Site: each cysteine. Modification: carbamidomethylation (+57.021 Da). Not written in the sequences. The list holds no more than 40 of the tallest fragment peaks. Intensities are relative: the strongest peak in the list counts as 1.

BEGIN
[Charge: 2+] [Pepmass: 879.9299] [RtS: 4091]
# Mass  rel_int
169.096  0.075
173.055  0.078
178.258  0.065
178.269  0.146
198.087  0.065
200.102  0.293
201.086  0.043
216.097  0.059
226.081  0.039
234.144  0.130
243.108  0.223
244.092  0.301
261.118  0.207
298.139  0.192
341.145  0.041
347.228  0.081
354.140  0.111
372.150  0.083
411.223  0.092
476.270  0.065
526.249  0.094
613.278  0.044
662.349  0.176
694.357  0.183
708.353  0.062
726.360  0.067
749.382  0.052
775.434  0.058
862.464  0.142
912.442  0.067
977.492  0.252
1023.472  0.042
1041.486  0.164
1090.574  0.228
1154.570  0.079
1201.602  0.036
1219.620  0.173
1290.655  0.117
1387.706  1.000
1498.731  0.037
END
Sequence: GDAQPAEIDSLWEISK
Match confidence: 99%
Modified residues: none
Chemical formula: C77H119N19O28
Theoretical neutral mass: 1757.8472 Da
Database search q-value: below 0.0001
Protein match: NADH dehydrogenase [ubiquinone] flavoprotein 1, mitochondrial (NDUFV1, A0A8I5NKF9)
Position in protein: 402-417
Fragment ions:
1387.706 → y12
244.092 → b3
200.102 → int. AQ
977.492 → y8
1090.574 → y9
298.139 → int. PAE
694.357 → y12^2+
662.349 → y5
1219.620 → y10
862.464 → y7
234.144 → y2
1290.655 → y11
354.140 → b4-H2O
526.249 → int. PAEID
411.223 → int. PAEI
372.150 → b4
347.228 → y3
173.055 → b2
169.096 → int. PA
476.270 → y4
216.097 → a3
775.434 → y6
749.382 → y13-H2O^2+
613.278 → int. PAEIDS
201.086 → int. AE
226.081 → b3-H2O
1498.731 → y13-NH3
1201.602 → y10-H2O

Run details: Experimental condition: organism: Papio (baboon). The proteins underwent trypsin digestion. Spectra were recorded on Orbitrap Fusion Lumos using HCD fragmentation.